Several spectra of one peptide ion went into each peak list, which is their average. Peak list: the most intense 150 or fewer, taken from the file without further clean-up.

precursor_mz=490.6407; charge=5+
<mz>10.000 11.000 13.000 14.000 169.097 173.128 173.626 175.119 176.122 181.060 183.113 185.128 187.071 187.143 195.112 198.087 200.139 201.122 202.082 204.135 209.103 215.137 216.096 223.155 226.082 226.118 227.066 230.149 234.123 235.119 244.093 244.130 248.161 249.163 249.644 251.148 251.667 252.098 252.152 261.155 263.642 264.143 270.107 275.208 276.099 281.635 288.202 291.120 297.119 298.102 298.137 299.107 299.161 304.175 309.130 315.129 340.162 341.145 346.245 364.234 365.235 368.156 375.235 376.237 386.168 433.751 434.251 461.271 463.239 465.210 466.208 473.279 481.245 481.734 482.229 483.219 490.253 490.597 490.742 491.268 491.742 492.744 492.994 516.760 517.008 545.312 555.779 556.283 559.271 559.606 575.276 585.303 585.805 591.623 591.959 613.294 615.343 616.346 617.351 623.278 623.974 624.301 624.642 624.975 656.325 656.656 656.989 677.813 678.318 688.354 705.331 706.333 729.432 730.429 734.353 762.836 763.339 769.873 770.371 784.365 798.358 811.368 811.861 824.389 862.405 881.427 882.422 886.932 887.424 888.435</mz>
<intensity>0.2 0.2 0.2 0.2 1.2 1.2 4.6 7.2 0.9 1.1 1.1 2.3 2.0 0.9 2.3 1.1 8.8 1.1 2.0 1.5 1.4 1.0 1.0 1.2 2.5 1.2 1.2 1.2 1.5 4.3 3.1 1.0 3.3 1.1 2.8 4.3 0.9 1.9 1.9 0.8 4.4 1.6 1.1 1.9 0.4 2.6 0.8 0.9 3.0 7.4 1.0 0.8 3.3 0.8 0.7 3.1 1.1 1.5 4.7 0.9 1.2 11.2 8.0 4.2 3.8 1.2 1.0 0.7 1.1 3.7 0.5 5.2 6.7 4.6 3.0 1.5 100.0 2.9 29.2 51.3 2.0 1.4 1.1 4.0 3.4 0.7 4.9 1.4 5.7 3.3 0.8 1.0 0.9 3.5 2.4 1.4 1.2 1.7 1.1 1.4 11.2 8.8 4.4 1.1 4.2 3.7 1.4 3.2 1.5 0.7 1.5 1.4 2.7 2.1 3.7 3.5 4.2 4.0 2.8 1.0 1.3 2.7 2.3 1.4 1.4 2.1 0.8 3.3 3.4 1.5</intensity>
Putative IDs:
  QDAAPPPPHAIEDGYRGTDDAKK	0.99
Modifications: none | Elemental formula: C105H161N31O37 | Theoretical neutral mass: 2448.1670 Da | Explained intensity: 25%
Fragment assignments: 173.63: y3++, 216.10: a2, 226.08: b2-H2O, 227.07: b2-NH3, 244.09: b2, 275.21: y2, 297.12: b3-H2O, 298.10: b3-NH3, 299.11: b3-NH3 isotope, 315.13: b3, 346.25: y3, 368.16: b4-H2O, 386.17: b4, 461.27: y4, 465.21: b5-H2O, 466.21: b5-H2O isotope, 483.22: b5, 555.78: y10++, 556.28: y10++ isotope, 559.27: y15+++, 559.61: y15+++ isotope, 591.62: b17+++, 591.96: b17+++ isotope, 613.29: y11++, 623.97: y17+++, 624.30: y17+++ isotope, 624.64: y17+++ 2nd isotope, 624.98: y17+++ 3rd isotope, 656.33: y18+++, 656.66: y18+++ isotope, 656.99: y18+++ 2nd isotope, 677.81: y12++, 678.32: y12++ isotope, 769.87: y14++, 770.37: y14++ isotope

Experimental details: The sample material stems from Escherichia coli. Fragmentation was done with HCD.